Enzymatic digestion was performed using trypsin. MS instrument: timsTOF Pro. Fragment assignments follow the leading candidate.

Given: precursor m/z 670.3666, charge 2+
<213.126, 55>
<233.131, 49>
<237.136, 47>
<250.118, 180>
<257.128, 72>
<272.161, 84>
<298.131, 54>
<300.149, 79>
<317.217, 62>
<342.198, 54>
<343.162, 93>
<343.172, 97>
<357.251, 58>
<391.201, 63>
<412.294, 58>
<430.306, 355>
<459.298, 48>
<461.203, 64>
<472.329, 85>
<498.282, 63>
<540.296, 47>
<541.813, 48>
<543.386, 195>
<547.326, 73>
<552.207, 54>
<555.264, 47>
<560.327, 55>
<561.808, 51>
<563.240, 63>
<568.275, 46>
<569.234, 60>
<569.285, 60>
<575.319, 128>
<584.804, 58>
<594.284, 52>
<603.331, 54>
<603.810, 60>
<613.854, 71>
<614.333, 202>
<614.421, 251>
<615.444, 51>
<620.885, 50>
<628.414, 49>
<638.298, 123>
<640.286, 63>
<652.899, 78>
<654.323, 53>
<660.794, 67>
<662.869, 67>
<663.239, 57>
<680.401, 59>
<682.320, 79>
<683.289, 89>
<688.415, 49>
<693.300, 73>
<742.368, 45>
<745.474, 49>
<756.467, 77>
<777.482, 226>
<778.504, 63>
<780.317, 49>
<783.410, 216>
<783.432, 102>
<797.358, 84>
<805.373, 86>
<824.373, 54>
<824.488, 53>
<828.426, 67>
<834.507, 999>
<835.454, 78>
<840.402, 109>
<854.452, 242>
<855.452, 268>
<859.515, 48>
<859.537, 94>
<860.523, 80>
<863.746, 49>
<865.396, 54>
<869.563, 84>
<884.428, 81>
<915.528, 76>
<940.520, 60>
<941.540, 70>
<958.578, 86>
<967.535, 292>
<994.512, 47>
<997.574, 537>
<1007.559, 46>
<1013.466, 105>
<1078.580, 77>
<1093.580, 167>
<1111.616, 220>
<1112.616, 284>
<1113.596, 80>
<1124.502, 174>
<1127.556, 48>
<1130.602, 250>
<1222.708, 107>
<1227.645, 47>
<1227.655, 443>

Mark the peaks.
y3 317.22, b3 343.16, y4-H2O 412.29, y4 430.31, y5 543.39, b5 563.24, y6 614.42, y7 777.48, b7-NH3 780.32, b7 797.36, y8 834.51, y9 997.57, y10 1111.62, y10 13C 1112.62

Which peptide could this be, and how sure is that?
DINYGYAILGIK (confident, 99%)